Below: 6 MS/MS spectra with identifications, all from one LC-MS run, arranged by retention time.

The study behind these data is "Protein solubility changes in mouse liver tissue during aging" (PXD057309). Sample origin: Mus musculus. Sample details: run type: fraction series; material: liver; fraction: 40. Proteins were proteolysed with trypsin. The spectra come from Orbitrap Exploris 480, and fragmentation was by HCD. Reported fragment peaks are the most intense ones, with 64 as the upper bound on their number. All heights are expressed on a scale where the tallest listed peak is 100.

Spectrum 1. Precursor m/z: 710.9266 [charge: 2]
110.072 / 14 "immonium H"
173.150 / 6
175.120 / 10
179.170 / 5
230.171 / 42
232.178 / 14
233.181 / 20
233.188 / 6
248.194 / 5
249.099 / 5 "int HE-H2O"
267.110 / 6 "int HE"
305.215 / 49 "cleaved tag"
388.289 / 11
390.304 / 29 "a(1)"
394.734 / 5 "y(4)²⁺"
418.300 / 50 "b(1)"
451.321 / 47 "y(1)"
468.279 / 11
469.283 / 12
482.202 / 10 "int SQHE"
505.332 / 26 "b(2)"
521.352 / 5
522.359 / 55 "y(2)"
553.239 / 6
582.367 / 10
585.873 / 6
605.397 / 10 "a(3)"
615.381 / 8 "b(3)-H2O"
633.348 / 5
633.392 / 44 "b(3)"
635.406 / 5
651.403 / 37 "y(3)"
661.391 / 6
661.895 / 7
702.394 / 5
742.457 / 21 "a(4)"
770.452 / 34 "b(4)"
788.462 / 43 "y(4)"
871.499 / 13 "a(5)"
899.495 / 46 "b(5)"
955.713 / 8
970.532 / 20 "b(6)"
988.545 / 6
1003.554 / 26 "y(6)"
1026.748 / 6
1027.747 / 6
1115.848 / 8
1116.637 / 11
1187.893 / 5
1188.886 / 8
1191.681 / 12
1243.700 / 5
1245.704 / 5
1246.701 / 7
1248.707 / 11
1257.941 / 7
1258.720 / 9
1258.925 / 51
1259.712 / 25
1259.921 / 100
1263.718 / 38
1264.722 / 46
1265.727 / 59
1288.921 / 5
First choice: (tmtpro)-ISQHEAK(tmtpro) - 99%
Formula: C50[13C]14H107N13[15N]4O18; Order taken from the database: none

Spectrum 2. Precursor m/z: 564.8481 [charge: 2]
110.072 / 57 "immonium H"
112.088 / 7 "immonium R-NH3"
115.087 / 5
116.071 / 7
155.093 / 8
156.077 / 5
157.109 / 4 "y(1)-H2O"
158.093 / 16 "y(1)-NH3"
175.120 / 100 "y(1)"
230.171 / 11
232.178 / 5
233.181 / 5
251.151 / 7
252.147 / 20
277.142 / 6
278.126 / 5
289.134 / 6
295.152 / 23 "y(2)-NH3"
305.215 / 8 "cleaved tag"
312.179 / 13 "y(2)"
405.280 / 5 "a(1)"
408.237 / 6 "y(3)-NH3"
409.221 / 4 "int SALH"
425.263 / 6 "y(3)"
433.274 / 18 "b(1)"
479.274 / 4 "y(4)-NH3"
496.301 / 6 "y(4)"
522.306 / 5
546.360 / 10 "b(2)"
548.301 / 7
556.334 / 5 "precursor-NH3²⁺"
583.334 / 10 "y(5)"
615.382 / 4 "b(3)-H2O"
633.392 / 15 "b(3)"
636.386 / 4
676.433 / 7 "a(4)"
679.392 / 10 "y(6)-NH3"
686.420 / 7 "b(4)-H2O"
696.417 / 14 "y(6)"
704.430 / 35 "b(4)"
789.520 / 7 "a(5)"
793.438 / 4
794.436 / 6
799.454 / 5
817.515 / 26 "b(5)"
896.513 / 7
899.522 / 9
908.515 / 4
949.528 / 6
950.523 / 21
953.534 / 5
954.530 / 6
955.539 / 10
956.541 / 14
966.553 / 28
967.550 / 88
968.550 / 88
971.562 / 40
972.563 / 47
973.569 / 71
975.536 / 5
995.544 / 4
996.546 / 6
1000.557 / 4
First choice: (tmtpro)-QLSALHR - 99%
Formula: C43[13C]7H86N14[15N]2O13; Source protein: Large ribosomal subunit protein eL15 (Rpl15, Q9CZM2); Protein positions: 32-38; Order taken from the database: none

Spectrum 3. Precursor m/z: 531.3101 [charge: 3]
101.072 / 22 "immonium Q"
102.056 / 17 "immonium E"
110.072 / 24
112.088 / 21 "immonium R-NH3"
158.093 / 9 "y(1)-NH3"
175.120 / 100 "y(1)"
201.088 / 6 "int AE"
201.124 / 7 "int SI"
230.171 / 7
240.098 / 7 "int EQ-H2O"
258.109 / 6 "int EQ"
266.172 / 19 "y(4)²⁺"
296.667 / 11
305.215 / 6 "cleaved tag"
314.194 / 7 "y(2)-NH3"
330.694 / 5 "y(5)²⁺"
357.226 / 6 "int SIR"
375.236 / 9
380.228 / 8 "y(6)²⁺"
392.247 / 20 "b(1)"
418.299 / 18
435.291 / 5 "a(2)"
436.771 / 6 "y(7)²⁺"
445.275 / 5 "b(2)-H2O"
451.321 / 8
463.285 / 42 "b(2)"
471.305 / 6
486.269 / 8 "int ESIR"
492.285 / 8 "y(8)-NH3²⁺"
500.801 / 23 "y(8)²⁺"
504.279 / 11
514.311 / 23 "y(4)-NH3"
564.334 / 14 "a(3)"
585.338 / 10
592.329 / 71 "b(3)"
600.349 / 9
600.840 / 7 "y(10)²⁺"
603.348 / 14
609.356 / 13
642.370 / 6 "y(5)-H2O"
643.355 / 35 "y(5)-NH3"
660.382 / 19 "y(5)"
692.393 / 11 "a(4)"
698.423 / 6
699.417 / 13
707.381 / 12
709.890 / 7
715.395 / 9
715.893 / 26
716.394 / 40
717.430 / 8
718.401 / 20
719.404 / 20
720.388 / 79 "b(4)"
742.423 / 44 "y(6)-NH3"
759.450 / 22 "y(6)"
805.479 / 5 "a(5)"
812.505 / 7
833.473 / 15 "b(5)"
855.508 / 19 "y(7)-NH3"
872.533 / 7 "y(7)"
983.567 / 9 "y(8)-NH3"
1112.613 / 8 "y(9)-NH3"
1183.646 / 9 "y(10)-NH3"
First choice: (tmtpro)-SAEQIVESIRR - 99%
Formula: C61[13C]7H119N19[15N]2O22; Source protein: Protein SCO2 homolog, mitochondrial (Sco2, Q8VCL2); Protein positions: 235-245; Order taken from the database: S8-R10

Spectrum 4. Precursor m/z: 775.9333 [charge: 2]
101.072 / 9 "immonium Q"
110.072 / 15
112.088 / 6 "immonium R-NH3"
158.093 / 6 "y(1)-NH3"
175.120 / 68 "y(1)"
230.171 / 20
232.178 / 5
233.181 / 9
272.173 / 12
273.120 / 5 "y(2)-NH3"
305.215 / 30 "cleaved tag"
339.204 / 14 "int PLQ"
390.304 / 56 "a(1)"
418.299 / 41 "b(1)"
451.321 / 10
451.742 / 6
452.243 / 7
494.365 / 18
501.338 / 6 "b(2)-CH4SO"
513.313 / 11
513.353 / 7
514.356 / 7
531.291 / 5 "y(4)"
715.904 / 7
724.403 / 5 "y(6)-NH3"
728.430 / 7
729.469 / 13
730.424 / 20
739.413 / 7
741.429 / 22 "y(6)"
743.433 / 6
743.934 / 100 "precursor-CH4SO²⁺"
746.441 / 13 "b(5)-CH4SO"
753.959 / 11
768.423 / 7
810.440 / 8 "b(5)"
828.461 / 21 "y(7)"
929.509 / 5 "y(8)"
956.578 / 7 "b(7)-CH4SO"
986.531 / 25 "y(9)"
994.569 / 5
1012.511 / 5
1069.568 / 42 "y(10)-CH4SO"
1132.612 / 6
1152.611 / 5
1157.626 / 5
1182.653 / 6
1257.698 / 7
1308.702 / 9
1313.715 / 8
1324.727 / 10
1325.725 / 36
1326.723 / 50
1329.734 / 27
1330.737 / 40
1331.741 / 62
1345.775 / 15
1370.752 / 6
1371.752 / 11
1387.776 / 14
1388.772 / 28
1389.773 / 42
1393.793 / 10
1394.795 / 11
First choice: (tmtpro)-IM(ox)GTSPLQIDR - 99%
Formula: C60[13C]7H116N16[15N]2O21S; Source protein: Carbamoyl-phosphate synthase [ammonia], mitochondrial (Cps1, Q8C196); Protein positions: 1075-1085; Order taken from the database: P6-L7, Q8-D10

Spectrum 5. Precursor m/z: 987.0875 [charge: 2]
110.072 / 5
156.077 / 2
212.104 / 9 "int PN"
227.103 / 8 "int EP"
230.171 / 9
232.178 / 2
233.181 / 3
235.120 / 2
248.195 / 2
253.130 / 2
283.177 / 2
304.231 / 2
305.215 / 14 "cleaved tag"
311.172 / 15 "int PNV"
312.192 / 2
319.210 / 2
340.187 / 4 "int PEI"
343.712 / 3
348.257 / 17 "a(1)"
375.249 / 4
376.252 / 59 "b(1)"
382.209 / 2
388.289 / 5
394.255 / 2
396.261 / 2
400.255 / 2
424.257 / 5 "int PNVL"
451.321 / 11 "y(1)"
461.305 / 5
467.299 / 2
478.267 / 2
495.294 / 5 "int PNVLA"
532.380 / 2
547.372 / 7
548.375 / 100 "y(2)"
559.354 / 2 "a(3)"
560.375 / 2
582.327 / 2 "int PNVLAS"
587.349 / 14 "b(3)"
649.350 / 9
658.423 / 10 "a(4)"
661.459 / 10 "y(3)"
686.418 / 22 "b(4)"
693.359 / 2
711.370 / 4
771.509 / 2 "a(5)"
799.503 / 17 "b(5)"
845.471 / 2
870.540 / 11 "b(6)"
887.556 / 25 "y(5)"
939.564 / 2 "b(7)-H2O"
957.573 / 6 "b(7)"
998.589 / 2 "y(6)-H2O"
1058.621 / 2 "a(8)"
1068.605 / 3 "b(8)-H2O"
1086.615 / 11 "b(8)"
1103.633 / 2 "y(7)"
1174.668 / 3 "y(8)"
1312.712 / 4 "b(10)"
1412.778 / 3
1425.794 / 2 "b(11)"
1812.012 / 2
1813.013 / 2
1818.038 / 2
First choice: (tmtpro)-APNVLASEPEIPK(tmtpro) - 99%
Formula: C77[13C]14H151N17[15N]4O26; Source protein: Adenylate kinase 2, mitochondrial (Ak2, Q9WTP6); Protein positions: 2-14; Order taken from the database: P2-N3, P9-E10

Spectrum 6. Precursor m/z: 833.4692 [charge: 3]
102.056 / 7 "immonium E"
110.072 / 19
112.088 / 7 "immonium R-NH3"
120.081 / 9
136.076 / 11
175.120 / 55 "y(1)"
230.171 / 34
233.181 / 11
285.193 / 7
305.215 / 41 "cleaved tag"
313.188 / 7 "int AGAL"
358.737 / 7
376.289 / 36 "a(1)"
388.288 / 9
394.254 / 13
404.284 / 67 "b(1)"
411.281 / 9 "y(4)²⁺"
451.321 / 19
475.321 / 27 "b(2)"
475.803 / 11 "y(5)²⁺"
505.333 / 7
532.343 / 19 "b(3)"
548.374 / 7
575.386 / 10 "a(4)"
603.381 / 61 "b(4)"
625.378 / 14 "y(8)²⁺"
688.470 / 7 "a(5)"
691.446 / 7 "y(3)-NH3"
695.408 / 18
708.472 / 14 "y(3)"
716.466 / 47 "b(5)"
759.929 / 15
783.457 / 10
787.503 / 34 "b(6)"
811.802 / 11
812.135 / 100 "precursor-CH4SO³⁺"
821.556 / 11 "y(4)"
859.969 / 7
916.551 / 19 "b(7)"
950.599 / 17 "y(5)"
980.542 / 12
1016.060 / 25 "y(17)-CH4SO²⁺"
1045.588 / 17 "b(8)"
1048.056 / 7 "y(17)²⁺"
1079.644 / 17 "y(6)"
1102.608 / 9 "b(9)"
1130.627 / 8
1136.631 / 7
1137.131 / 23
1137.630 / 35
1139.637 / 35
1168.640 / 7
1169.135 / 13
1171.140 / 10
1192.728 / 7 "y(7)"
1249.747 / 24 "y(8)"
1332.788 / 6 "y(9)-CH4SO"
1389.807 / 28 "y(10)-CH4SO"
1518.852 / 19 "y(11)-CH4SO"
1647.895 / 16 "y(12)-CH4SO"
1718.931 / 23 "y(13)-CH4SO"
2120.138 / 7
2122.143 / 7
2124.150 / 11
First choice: (tmtpro)-VAGALAEEGM(ox)GLEEITK(tmtpro)R - 99%
Formula: C95[13C]14H186N24[15N]4O35S; Source protein: Triokinase/FMN cyclase (Tkfc, Q8VC30); Protein positions: 163-180; Order taken from the database: T16-K17